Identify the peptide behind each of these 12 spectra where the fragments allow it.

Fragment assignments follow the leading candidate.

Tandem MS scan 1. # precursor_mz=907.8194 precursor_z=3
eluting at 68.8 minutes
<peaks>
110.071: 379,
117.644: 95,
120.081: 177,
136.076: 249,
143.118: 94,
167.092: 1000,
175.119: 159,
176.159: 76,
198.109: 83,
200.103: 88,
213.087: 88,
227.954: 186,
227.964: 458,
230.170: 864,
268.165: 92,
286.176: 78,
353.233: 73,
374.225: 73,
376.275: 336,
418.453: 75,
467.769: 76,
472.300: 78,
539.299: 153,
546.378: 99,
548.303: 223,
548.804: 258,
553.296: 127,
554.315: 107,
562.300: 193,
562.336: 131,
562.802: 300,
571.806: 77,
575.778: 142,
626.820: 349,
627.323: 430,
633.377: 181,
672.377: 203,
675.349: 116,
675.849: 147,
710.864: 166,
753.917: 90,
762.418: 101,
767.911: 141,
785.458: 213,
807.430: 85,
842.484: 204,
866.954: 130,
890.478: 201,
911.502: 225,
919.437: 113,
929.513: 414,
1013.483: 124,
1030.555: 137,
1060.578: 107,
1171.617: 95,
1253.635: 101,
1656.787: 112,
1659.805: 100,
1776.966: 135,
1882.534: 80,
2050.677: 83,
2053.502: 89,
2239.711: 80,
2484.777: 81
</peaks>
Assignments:
- tag ion, 230.170
- b9^2 13C, 627.323
- b7, 929.513
- imm. H, 110.071
- b9^2, 626.820
- y1, 376.275
- b7-H2O, 911.502
- b5, 785.458
- b6, 842.484
- b4, 672.377
- y6, 890.478
- b8^2, 562.300
- y4, 633.377
- b11^2, 710.864
- b10^2 13C, 675.849
- y3, 562.336
- b14^2, 866.954
- b8-H2O^2, 553.296
- b10^2, 675.349
- y8, 1060.578
- y5, 762.418
- y9-NH3, 1171.617
- b2, 472.300
First choice: (tmt)-LEAELGSH(cam)EPAIQAVQEAGEK(tmt) [0.75]; or something unlisted [0.25]
Neutral mass: 2720.436 Da

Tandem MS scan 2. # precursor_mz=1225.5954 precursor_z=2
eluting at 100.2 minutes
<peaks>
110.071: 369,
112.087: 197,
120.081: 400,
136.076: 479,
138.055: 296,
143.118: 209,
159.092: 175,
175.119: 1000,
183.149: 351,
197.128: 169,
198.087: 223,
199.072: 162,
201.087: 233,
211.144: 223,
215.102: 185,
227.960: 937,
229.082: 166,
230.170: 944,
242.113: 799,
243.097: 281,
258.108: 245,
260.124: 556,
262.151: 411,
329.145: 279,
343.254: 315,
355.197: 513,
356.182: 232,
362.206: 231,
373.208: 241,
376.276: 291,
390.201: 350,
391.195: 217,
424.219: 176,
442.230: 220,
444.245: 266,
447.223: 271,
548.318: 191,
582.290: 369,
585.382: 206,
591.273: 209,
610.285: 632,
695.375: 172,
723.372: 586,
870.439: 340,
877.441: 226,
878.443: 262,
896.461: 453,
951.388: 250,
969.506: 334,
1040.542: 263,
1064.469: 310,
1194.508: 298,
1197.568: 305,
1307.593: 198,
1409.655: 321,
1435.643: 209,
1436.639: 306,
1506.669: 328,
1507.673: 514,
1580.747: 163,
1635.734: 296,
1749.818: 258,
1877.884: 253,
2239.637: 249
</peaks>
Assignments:
- y1, 175.119
- tag ion, 230.170
- b3, 610.285
- b4, 723.372
- imm. Y, 136.076
- y7, 896.461
- imm. F, 120.081
- a3, 582.290
- b1, 390.201
- b5, 870.439
- b6, 969.506
- y11, 1409.655
- y9, 1197.568
- b2, 447.223
- b7, 1040.542
- y7-H2O, 878.443
- a1, 362.206
- imm. R-NH3, 112.087
- y4, 548.318
- imm. W, 159.092
- a4, 695.375
First choice: (tmt)-C(cam)GYLFVAPDWDFSNPLYR as its M+1 isotope [0.99]
Mods: a TMT 6/10/11-plex tag on the N-terminus and carbamidomethylation on C1
Neutral mass: 2449.176 Da (M+1 peak)
Order not fixed by the main ion series: P8-D9, W10-D11, F12-N14, P15-Y17

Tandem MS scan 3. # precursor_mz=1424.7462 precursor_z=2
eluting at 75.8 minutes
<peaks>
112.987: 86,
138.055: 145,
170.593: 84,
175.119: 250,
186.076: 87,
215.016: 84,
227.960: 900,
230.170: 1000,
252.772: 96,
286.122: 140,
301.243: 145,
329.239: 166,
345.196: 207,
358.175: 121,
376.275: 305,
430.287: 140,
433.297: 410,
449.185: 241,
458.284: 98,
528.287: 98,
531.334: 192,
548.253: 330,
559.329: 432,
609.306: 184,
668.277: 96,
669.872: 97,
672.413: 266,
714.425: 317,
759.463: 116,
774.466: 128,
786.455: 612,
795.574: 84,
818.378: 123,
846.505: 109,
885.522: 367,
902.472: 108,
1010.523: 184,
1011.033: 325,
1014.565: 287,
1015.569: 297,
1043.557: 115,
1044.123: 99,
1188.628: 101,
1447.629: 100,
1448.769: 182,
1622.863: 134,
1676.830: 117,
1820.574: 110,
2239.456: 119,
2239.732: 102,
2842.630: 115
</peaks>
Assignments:
- tag ion, 230.170
- b5, 786.455
- b3, 559.329
- y2, 433.297
- b6, 885.522
- y1, 376.275
- b7 13C, 1015.569
- b7, 1014.565
- b4, 672.413
- a3, 531.334
- b1, 329.239
- a1, 301.243
- b2, 430.287
- y5, 774.466
- y9-NH3, 1188.628
First choice: (tmt)-VTELNVEPDGTGLSC(cam)SLANNIGK(tmt) as its M+2 isotope [0.80]; or (tmt)-VTELNVEPDGTGLSC(cam)SLAN(deam)NIGK(tmt) as its M+1 isotope [0.05]; or something unlisted [0.15]
Deamidation and a 13C precursor both add about 1 Da.
Neutral mass: 2847.478 Da (M+2 peak)

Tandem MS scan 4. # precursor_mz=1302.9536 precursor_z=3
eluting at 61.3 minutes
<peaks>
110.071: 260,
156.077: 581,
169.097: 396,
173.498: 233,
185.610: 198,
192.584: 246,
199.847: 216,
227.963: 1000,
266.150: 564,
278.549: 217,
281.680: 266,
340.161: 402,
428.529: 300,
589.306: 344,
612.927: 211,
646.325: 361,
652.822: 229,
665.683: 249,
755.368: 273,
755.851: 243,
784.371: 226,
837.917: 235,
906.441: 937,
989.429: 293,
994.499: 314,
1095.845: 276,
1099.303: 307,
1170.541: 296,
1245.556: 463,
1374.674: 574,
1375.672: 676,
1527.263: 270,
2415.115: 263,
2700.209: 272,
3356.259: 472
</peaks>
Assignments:
- b6, 906.441
- b11 13C, 1375.672
- y1, 156.077
- b11, 1374.674
- APP internal, 266.150
- y3, 340.161
- b4, 646.325
- b3, 589.306
- y10, 989.429
- imm. H, 110.071
First choice: (tmt)-EETGPYPNSVAPPAPEYGAPAAPPAPSAPSSSYGAPSH as its M+2 isotope [0.35]; or (tmt)-EETGPYPN(deam)SVAPPAPEYGAPAAPPAPSAPSSSYGAPSH as its M+1 isotope [0.25]; or something unlisted [0.40]
Deamidation and a 13C precursor both add about 1 Da.
Neutral mass: 3905.839 Da (M+2 peak)

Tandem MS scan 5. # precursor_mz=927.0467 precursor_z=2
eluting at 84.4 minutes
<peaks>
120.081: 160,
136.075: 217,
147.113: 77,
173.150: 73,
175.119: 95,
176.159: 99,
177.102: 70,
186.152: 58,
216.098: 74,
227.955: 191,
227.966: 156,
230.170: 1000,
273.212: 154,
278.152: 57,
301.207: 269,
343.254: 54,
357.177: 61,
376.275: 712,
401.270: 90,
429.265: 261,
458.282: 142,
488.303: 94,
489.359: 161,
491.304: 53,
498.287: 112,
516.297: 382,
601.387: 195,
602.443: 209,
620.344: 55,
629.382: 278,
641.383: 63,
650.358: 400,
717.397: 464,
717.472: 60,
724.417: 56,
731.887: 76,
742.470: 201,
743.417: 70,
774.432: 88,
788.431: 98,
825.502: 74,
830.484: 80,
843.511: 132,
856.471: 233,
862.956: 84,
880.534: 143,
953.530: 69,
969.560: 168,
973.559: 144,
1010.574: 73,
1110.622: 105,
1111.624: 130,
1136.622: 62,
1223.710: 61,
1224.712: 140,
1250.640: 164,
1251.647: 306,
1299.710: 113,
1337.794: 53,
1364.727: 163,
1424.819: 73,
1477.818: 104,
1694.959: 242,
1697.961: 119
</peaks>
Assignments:
- tag ion, 230.170
- y1, 376.275
- b3, 516.297
- b9 13C, 1251.647
- b4, 629.382
- b1, 301.207
- b2, 429.265
- imm. Y, 136.075
- y3, 602.443
- b5, 742.470
- a4, 601.387
- b9, 1250.640
- y2, 489.359
- a1, 273.212
- y5, 880.534
- y8 13C, 1224.712
- b6, 843.511
- y7 13C, 1111.624
- b3-H2O, 498.287
- y7, 1110.622
- a3, 488.303
- a2, 401.270
- b6-H2O, 825.502
- y8, 1223.710
- y4, 717.472
First choice: (tmt)-AQSILTEYDLIK(tmt) as its M+1 isotope [0.99]
Mods: a TMT 6/10/11-plex tag on the N-terminus and a TMT 6/10/11-plex tag on K12
Neutral mass: 1852.079 Da (M+1 peak)
Order not fixed by the main ion series: none

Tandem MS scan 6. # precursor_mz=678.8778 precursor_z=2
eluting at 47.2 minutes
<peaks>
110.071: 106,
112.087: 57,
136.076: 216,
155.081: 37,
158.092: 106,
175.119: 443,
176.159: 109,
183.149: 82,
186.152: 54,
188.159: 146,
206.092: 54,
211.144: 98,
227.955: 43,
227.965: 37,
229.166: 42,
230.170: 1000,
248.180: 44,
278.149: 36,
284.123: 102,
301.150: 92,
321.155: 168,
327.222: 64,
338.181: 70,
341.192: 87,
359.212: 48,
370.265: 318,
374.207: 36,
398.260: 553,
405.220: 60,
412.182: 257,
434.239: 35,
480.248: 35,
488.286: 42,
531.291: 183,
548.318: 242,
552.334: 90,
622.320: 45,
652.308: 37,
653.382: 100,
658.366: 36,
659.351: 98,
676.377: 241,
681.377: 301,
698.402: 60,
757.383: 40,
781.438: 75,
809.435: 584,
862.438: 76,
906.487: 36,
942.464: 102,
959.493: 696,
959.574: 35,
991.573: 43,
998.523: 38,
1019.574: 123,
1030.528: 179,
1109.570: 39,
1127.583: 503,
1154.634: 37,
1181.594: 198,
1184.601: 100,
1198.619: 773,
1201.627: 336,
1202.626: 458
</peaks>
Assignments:
- tag ion, 230.170
- y8, 959.493
- b6, 809.435
- b2, 398.260
- y1, 175.119
- a2, 370.265
- b5, 681.377
- PGEQ internal, 412.182
- y4, 548.318
- y5, 676.377
- imm. Y, 136.076
- y4-NH3, 531.291
- y9, 1030.528
- y2-NH3, 321.155
- b8, 1019.574
- y1-NH3, 158.092
- PGE internal, 284.123
- y8-NH3, 942.464
- a5, 653.382
- PL internal, 211.144
- y5-NH3, 659.351
- b4, 552.334
- PL-CO internal, 183.149
- y7, 862.438
- a6, 781.438
- y2, 338.181
- b1, 327.222
- imm. R-NH3, 112.087
- PGEQPL internal, 622.320
- a8, 991.573
- PG internal, 155.081
- PLY internal, 374.207
- b7, 906.487
- y8^2, 480.248
- y3-NH3, 434.239
First choice: (tmt)-PAPGEQPLYR [0.99]
Mods: a TMT 6/10/11-plex tag on the N-terminus
Error: +0.7 ppm
Neutral mass: 1355.741 Da
Order not fixed by the main ion series: none

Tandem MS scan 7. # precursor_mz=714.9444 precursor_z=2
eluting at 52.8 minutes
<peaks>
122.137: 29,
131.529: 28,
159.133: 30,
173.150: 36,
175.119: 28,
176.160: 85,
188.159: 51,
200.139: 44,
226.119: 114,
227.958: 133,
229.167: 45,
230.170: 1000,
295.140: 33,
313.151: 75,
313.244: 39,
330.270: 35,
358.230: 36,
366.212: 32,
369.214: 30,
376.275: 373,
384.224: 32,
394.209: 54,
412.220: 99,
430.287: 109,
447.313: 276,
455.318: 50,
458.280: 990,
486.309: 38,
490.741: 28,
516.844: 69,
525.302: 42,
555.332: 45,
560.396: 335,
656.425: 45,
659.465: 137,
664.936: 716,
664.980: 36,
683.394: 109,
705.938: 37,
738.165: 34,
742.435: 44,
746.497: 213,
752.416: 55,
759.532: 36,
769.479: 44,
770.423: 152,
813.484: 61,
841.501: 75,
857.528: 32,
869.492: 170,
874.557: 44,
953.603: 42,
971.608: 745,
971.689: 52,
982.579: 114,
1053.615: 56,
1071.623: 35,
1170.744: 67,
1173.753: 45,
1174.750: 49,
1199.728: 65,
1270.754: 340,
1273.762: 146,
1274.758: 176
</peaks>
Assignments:
- tag ion, 230.170
- b1, 458.280
- y7, 971.608
- y1, 376.275
- y3, 560.396
- y2, 447.313
- y5, 746.497
- b5, 869.492
- b4, 770.423
- y4, 659.465
- b6, 982.579
- PQ internal, 226.119
- a1, 430.287
- b3, 683.394
- PQSV internal, 412.220
- PQS internal, 313.151
- a5, 841.501
- b7, 1053.615
- b4-H2O, 752.416
- b2, 555.332
- y6, 874.557
- PQSVL internal, 525.302
- y7-H2O, 953.603
- y7^2, 486.309
- parent-H2O^2, 705.938
- PQS-H2O internal, 295.140
- y6-NH3, 857.528
First choice: (tmt)-K(succ)PQSVLAK(tmt) [0.90]
Mods: a TMT 6/10/11-plex tag on the N-terminus, succinylation on K1 and a TMT 6/10/11-plex tag on K8
Error: -0.8 ppm
Neutral mass: 1427.874 Da
Order not fixed by the main ion series: none

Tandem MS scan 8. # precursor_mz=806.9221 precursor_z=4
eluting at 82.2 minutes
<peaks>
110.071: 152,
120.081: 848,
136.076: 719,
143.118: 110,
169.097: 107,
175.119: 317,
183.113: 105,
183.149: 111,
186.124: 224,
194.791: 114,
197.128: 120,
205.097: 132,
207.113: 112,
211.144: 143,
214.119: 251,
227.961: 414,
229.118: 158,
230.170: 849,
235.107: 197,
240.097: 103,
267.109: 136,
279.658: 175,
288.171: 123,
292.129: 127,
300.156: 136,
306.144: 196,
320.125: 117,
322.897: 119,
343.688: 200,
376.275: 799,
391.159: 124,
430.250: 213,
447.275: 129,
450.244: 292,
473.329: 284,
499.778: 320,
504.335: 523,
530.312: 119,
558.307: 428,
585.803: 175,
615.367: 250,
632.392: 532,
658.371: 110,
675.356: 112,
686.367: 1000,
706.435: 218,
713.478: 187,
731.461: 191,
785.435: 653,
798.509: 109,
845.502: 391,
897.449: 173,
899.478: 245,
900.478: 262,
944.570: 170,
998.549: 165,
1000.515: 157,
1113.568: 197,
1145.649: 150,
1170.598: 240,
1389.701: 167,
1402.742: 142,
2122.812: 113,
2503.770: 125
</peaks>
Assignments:
- b4, 686.367
- tag ion, 230.170
- imm. F, 120.081
- y1, 376.275
- imm. Y, 136.076
- b5, 785.435
- y3, 632.392
- y2, 504.335
- b3, 558.307
- y5, 845.502
- b6 13C, 900.478
- VN internal, 214.119
- y3-NH3, 615.367
- b6, 899.478
- b9, 1170.598
- VN-CO internal, 186.124
- b2, 430.250
- AY internal, 235.107
- b8, 1113.568
- AYA internal, 306.144
- y4, 731.461
- y6, 944.570
- b7, 998.549
- VE internal, 229.118
- y8, 1145.649
- AVE internal, 300.156
- GF internal, 205.097
- DGFA internal, 391.159
- a3, 530.312
- DGF internal, 320.125
- AY-CO internal, 207.113
- a4, 658.371
First choice: (tmt)-AEQQVNVDGFAYAVELDNSVNVQQK(tmt) as its M+1 isotope [0.99]
Mods: a TMT 6/10/11-plex tag on the N-terminus and a TMT 6/10/11-plex tag on K25
Neutral mass: 3223.659 Da (M+1 peak)
Order not fixed by the main ion series: A1-E2, F10-D17, N18-S19

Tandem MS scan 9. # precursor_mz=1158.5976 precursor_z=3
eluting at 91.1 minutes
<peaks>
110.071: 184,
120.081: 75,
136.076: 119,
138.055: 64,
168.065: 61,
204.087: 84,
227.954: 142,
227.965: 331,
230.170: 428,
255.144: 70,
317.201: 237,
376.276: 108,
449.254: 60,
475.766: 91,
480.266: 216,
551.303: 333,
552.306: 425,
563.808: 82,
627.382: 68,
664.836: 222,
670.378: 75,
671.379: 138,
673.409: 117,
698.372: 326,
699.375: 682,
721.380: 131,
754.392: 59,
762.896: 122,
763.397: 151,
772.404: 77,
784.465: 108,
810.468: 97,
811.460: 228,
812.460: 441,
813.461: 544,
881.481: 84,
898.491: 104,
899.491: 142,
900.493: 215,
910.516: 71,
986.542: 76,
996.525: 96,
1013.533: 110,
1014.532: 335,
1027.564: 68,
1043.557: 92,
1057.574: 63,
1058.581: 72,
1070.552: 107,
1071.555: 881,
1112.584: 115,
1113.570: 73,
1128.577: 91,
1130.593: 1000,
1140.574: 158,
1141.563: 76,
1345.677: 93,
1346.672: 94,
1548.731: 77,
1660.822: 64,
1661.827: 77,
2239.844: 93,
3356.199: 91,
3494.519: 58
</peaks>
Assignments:
- tag ion, 230.170
- b12^2, 664.836
- imm. H, 110.071
- b14-H2O^2 13C, 763.397
- b13^2, 721.380
- b14-H2O^2, 762.896
- b5, 673.409
- b6, 810.468
- y12 13C, 1346.672
- y12, 1345.677
- b8-H2O^2, 475.766
- b10^2, 563.808
- y15 13C, 1661.827
- imm. F, 120.081
- y2-NH3, 255.144
- y5, 627.382
- y15, 1660.822
- b7^2, 449.254
First choice: (tmt)-VVSSAHSATGSDITVAVISDGEGFNVDLELPR as its M+2 isotope [0.80]; or (tmt)-VVSSAHSATGSDITVAVISDGEGFN(deam)VDLELPR as its M+1 isotope [0.10]
Deamidation and a 13C precursor both add about 1 Da.
Neutral mass: 3472.771 Da (M+2 peak)

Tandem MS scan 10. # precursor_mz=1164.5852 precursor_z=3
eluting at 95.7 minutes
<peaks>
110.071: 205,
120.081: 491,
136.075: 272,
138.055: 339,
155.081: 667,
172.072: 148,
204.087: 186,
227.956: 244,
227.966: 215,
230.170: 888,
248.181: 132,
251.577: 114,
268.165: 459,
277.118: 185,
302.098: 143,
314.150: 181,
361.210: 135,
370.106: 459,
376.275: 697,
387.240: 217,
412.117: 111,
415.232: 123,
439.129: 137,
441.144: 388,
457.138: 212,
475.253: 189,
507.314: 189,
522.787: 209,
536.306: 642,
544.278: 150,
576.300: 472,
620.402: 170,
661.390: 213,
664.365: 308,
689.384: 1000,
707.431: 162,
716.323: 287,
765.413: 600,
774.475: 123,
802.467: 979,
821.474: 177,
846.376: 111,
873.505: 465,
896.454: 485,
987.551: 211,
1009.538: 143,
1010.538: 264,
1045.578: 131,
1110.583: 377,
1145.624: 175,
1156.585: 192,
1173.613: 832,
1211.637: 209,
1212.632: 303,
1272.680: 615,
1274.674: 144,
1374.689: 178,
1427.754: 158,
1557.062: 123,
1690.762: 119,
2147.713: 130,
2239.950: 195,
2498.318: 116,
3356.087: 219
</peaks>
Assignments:
- b4, 689.384
- b5, 802.467
- tag ion, 230.170
- b9, 1173.613
- y1, 376.275
- PG internal, 155.081
- y2, 536.306
- b10, 1272.680
- y4, 765.413
- imm. F, 120.081
- y5, 896.454
- b3, 576.300
- b6, 873.505
- PGL internal, 268.165
- y7, 1110.583
- y3, 664.365
- y8 13C, 1212.632
- imm. Y, 136.075
- y6 13C, 1010.538
- a4, 661.390
- b7, 987.551
- y8, 1211.637
- b9-NH3, 1156.585
- b2, 475.253
- FE internal, 277.118
- y9, 1374.689
- a9, 1145.624
- PGLFE internal, 544.278
- NG internal, 172.072
- y6, 1009.538
- EGD internal, 302.098
- b1, 361.210
- PGLF internal, 415.232
- a5, 774.475
First choice: (tmt)-MNTLLANGEVPGLFEGDEYTTLMTQC(cam)K(tmt) as its M+1 isotope [0.99]
Mods: a TMT 6/10/11-plex tag on the N-terminus, carbamidomethylation on C26 and a TMT 6/10/11-plex tag on K27
Neutral mass: 3490.734 Da (M+1 peak)
Order not fixed by the main ion series: G8-E9, P11-E18

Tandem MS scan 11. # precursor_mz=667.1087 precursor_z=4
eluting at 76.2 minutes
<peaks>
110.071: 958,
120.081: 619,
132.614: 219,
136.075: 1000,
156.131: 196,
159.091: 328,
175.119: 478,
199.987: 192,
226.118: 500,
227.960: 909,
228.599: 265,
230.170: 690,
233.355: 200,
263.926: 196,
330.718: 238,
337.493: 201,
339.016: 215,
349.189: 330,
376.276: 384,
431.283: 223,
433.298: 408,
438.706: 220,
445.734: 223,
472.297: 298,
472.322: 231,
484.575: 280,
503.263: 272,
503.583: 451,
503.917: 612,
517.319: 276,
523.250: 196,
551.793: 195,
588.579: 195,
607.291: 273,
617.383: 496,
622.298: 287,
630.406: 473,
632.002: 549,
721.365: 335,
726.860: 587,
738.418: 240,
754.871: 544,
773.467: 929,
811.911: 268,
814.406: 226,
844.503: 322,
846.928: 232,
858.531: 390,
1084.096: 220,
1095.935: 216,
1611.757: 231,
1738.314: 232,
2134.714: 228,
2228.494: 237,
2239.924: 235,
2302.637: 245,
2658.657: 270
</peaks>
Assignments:
- imm. H, 110.071
- y6, 773.467
- tag ion, 230.170
- imm. F, 120.081
- b11^3 13C, 503.917
- b11^2, 754.871
- y1, 175.119
- b11^3, 503.583
- y7, 844.503
- b10^3, 484.575
- b3, 607.291
- b6^2, 503.263
- b13^2, 846.928
- b7^2, 551.793
First choice: (tmt)-DFDIERPPHDGLAQAPQFLLR as its M+1 isotope [0.90]
Mods: a TMT 6/10/11-plex tag on the N-terminus
Neutral mass: 2664.406 Da (M+1 peak)
Order not fixed by the main ion series: D1-D3, I4-R6, P8-D10, L12-A13, P16-L20

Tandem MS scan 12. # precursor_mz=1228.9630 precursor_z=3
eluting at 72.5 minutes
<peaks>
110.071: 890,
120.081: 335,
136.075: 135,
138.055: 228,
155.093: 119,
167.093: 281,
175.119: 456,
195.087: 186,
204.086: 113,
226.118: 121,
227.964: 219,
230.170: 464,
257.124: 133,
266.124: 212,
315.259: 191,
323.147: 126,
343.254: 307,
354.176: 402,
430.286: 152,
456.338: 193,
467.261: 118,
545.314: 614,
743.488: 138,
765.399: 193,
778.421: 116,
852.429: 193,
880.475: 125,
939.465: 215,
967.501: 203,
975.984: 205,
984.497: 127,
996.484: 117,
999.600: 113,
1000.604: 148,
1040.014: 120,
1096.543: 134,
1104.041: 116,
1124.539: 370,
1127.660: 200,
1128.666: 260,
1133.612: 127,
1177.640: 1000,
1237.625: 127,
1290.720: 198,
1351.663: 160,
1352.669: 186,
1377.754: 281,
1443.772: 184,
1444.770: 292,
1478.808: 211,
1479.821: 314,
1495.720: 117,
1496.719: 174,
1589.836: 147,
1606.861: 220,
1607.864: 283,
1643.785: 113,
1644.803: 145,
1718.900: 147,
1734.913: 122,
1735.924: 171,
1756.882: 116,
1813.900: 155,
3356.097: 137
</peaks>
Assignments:
- y11, 1177.640
- imm. H, 110.071
- b3, 545.314
- tag ion, 230.170
- y1, 175.119
- b9, 1124.539
- imm. F, 120.081
- y14 13C, 1479.821
- b1, 343.254
- y15 13C, 1607.864
- y13, 1377.754
- GH-CO internal, 167.093
- y15, 1606.861
- b7, 939.465
- HQ internal, 266.124
- y14, 1478.808
- b17^2, 975.984
- y9, 967.501
- y12, 1290.720
- b5, 765.399
- b6, 852.429
- a1, 315.259
- GH internal, 195.087
- b11, 1352.669
- b13, 1496.719
- y16 13C, 1735.924
- b16, 1813.900
- b2, 430.286
- y15-NH3, 1589.836
- imm. Y, 136.075
- a9, 1096.543
- QQ internal, 257.124
- b10, 1237.625
- GHQ internal, 323.147
- y8, 880.475
- y16, 1734.913
- b18^2, 1040.014
- b8, 996.484
- b15, 1756.882
- b19^2, 1104.041
- b14, 1643.785
First choice: (tmt)-LSDYGSSGQLN(deam)SGFLGHQQTSLPLSSTTTTITR [0.55]; or something unlisted [0.45]
Neutral mass: 3683.867 Da

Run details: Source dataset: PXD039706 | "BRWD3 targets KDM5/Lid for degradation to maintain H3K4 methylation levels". Taxon: Drosophila melanogaster. Experimental condition: material: embryos; time: 18-24 h after egg laying; extract: anti-HA immunoprecipitation; mixed conditions: BRWD3-HA IP and Oregon-R control IP, 3 replicates each. enzyme=trypsin. Acquisition details: instrument Orbitrap Fusion, fragmentation HCD.